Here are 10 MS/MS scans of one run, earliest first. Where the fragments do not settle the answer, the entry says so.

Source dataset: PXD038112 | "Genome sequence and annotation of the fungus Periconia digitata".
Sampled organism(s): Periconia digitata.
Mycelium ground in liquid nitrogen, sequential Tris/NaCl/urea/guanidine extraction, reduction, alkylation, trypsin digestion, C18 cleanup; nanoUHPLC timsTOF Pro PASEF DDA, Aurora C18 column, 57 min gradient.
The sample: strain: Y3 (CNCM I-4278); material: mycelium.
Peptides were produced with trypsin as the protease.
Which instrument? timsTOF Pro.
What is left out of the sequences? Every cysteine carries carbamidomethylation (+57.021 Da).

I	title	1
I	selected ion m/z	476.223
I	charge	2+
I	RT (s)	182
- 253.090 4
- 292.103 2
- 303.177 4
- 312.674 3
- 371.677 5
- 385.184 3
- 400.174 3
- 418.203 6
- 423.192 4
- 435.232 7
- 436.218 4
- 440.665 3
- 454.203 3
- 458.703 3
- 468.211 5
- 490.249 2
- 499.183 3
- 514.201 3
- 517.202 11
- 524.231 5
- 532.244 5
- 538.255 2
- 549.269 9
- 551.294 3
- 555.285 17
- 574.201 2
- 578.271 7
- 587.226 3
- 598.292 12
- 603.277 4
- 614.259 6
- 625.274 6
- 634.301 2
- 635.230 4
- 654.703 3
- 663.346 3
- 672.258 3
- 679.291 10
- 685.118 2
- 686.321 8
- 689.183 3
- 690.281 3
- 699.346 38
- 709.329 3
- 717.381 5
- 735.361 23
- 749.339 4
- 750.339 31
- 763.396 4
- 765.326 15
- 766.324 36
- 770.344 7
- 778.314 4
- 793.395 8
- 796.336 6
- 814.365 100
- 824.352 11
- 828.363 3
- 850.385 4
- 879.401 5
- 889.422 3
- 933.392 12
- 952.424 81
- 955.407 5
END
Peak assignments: 435.23 is y3 +PYR | 598.29 is y4 +Y | 699.35 is y5 +T | 814.37 is y6 +D | 253.09 is b2 +HD | 517.20 is b4 +TY | 614.26 is b5 +P | 418.20 is y3-NH3 | 499.18 is b4-H2O
Proposed peptide: HDTYPYR (confidence 75%); something unlisted (confidence 25%)

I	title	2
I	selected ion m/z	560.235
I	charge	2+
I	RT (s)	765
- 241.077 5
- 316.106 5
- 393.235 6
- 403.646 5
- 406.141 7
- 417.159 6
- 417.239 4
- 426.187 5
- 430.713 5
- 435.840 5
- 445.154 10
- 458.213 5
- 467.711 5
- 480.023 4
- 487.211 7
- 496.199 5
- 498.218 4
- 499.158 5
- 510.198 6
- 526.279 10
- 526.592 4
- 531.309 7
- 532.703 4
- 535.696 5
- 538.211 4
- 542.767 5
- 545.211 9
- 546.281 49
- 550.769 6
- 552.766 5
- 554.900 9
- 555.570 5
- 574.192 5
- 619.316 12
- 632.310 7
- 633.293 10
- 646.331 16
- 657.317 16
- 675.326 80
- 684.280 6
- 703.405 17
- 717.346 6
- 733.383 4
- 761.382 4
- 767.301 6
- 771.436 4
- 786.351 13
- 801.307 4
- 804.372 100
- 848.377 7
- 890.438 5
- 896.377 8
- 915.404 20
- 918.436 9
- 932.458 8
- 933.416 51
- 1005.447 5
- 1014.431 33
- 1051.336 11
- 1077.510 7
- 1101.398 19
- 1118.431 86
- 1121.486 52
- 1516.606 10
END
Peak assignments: 417.24 is y3 +LER | 546.28 is y4 +E | 675.33 is y5 +E | 804.37 is y6 +E | 933.42 is y7 +E | 316.11 is b3 +DAE | 445.15 is b4 +E | 574.19 is b5 +E | 657.32 is y5-H2O | 786.35 is y6-H2O | 915.40 is y7-H2O | 458.21 is y7-H2O(2+) | 417.16 is a4
Proposed peptide: DAEEEELER (confidence 90%)
Bonds covered: 5 of 8; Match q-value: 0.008; Residues whose order the peaks leave open: D1-A2, L7-R9

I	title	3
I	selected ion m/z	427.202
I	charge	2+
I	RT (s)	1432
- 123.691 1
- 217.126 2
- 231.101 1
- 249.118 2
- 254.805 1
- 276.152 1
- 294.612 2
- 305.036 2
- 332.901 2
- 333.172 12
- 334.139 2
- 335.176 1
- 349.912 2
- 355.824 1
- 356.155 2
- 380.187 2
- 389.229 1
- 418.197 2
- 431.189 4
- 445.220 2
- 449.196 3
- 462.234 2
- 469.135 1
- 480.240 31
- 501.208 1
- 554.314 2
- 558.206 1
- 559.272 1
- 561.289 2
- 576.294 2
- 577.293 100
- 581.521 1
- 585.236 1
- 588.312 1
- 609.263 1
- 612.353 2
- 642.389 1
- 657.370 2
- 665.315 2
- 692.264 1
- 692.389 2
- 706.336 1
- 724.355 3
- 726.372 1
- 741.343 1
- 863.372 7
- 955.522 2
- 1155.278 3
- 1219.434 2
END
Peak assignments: 276.15 is y2 +EK | 333.17 is y3 +G | 480.24 is y4 +F | 577.29 is y5 +P | 724.36 is y6 +F | 462.23 is y4-H2O | 559.27 is y5-H2O | 706.34 is y6-H2O | 356.16 is b3-H2O | 249.12 is a2 | 418.20 is p-H2O(2+) | 431.19 is PFGE internal
Proposed peptide: EFPFGEK (confidence 95%)
Bonds covered: 5 of 6; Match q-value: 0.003; Residues whose order the peaks leave open: E6-K7

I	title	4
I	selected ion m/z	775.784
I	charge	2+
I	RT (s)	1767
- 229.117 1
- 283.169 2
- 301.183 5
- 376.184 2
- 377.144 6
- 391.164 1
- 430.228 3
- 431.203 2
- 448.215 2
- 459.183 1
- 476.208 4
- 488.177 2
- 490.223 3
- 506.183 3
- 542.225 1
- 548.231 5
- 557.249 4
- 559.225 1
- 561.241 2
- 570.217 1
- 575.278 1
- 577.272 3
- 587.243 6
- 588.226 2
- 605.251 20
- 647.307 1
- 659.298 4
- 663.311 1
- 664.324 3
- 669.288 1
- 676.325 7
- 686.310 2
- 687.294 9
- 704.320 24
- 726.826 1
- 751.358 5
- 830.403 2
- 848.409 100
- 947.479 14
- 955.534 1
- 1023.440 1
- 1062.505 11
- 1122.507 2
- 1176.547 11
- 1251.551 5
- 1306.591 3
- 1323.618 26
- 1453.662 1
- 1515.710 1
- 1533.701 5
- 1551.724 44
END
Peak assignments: no assignments
Proposed peptide: unidentified

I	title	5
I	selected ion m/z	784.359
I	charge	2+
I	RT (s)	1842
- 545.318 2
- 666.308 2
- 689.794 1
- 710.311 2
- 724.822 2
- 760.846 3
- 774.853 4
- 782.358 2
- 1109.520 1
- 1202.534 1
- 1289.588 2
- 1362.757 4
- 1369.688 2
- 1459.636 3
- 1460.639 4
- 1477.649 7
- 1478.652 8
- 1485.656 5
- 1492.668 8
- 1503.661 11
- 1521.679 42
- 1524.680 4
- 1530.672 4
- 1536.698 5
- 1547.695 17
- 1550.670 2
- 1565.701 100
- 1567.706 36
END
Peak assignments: no assignments
Proposed peptide: no peptide assigned

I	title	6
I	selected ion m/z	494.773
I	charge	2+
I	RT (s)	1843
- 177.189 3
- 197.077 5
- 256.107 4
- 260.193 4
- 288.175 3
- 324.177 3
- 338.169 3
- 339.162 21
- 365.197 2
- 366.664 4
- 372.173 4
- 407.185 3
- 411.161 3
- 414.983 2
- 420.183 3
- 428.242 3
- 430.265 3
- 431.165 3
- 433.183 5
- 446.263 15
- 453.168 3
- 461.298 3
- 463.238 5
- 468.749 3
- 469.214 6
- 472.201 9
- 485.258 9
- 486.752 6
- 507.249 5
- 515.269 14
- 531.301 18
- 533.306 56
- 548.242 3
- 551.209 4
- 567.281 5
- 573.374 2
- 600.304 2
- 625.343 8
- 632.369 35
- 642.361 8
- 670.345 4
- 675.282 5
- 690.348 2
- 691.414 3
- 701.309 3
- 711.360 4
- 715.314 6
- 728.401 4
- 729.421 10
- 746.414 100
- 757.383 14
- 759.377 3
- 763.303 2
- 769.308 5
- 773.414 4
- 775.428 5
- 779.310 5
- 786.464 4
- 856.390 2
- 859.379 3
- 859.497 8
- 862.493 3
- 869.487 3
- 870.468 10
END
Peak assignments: 260.19 is y2 +LK | 533.31 is y4 +SW | 632.37 is y5 +V | 746.41 is y6 +N | 859.50 is y7 +L | 728.40 is y6-H2O | 365.20 is y6-NH3(2+) | 339.16 is b3-H2O
Proposed peptide: ELNVSWLK (confidence 90%)
Bonds covered: 5 of 7; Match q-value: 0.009; Residues whose order the peaks leave open: S5-W6, L7-K8

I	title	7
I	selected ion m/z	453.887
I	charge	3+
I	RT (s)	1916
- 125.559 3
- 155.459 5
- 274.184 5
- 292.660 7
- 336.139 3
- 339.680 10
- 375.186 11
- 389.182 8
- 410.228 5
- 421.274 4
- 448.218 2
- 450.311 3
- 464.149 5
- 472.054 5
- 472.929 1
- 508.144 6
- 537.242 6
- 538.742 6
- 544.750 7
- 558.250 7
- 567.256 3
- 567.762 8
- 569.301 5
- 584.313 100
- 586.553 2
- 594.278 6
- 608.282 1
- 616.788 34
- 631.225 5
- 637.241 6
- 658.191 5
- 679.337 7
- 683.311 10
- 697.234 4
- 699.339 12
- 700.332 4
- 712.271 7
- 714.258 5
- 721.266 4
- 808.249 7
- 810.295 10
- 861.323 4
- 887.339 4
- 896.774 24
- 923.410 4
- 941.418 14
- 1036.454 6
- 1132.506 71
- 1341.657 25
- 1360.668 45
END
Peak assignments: no assignments
Proposed peptide: unidentified

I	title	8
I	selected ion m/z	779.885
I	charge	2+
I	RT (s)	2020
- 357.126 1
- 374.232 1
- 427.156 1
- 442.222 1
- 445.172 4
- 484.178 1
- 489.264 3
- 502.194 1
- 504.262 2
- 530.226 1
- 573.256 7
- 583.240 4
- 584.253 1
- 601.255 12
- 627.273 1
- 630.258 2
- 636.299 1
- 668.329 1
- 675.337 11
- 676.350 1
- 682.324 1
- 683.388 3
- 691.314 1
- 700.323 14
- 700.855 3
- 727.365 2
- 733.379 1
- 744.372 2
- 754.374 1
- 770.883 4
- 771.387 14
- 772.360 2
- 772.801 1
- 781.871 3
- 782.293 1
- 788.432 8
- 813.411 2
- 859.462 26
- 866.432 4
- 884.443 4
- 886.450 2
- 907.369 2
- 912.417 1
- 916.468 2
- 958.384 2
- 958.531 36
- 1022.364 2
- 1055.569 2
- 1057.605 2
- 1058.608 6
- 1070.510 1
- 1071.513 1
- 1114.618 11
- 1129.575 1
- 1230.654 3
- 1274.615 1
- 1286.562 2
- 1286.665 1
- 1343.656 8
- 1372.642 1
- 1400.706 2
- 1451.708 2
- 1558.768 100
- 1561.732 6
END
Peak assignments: no assignments
Proposed peptide: no confident match

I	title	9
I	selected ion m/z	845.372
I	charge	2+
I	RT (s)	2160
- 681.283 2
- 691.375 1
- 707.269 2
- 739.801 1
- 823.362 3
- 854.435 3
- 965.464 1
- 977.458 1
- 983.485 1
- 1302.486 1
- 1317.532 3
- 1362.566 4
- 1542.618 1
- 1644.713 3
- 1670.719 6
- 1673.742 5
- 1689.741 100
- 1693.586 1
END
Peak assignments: no assignments
Proposed peptide: not identified

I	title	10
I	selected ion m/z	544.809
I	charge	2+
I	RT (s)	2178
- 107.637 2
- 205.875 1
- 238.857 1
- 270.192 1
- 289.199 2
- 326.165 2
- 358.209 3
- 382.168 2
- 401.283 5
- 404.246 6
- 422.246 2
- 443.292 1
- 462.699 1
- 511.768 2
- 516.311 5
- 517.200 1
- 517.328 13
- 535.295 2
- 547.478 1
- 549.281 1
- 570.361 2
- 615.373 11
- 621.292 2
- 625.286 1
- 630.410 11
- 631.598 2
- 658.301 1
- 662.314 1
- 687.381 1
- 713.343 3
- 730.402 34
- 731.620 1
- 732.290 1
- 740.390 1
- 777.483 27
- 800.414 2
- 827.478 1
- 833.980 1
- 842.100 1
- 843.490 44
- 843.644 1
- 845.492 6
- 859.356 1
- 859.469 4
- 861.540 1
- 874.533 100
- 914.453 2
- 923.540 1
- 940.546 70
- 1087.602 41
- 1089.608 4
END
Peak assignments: 404.25 is y4 | 517.33 is y5 +L | 630.41 is y6 +I | 777.48 is y7 +F | 874.53 is y8 +P | 358.21 is PFI internal | 570.36 is PFILV internal
Proposed peptide: DVPFILVGTK (confidence 65%); something unlisted (confidence 35%)